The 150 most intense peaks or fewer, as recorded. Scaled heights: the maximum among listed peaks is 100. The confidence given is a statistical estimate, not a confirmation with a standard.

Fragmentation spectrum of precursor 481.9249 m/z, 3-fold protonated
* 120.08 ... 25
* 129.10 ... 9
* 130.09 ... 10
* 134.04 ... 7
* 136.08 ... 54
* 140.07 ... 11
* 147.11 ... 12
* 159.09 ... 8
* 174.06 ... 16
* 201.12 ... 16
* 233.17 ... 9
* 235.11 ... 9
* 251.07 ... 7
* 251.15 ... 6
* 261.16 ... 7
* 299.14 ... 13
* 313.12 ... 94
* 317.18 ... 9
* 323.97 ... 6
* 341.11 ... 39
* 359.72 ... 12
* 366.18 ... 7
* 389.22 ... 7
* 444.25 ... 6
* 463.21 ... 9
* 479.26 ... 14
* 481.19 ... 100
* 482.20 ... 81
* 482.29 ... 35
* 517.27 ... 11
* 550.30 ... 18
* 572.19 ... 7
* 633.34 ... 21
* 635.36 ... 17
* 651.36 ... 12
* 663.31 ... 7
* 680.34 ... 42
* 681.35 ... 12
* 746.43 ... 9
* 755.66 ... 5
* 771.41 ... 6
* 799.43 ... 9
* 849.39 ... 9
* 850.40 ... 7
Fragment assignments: 147.11 y1 +K | 517.27 y4 +QNQ | 680.34 y5 +Y | 251.15 b2 +HL | 366.18 b3 +D | 479.26 b4 +L | 550.30 b5 +A | 129.10 y1-H2O | 130.09 y1-NH3 | 663.31 y5-NH3 | 633.34 b6-H2O | 136.08 imm(Y)
First choice: HLDLATIYQNQK - 99%
Molecular formula: C64H102N18O20
Share of listed intensity explained: 26%
Bonds covered: 7 of 11
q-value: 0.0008
Protein match: D-xylose reductase [NAD(P)H] (AO090023000264, Q2UHY1)
Precursor neutral mass: 1442.753 Da
Order not shown by the fragments: H1-L2, T6-I7, Q9-Q11

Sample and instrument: Species listed for the study: Lathyrus oleraceus and Aspergillus oryzae RIB40. The study asks how spore inoculum size affects solid-state fermentation of whole yellow pea by Aspergillus oryzae, grown for 7 days. Aqueous extracts of colonized peas from different inoculum sizes were compared by secretome proteomics, alongside enzyme assays, colonization, biomass loss and sporulation. Experimental condition: material: aqueous extract of colonized pea; time: 7 days; medium: whole yellow pea (solid-state fermentation). The digesting enzyme was trypsin. Instrument: Orbitrap Exploris 480.